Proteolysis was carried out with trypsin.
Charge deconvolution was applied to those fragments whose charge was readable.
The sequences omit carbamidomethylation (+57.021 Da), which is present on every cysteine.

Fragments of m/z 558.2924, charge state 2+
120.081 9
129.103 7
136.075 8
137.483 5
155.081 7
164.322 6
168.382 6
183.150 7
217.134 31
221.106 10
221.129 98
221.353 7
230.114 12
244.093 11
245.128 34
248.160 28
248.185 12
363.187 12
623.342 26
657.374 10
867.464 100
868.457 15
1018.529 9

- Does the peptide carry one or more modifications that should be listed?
  No, nothing to report.

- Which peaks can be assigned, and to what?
  F immonium (120.08), y1-H2O+ (129.10), int(FP-CO) (217.13), a2+ (221.13), int(FP) (245.13), y2+ (248.16), y3+ (363.19), y5+ (623.34), y7+ (867.46)

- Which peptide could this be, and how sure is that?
  TFPFLFDTK
P(correct): 0.98
Also possible: none

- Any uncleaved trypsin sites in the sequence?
  No, none.

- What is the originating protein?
  Pre-piRNA 3'-exonuclease trimmer-like isoform X1 (LOC113491723, A0A7E5V8N3, Trichoplusia ni), residues 296 to 304.

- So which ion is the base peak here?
  The peak at m/z 867.464 comes from y7+, that is, the last 7 residues (PFLFDTK), charge 1+.

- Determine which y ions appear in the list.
  y2, y3, y5 and y7.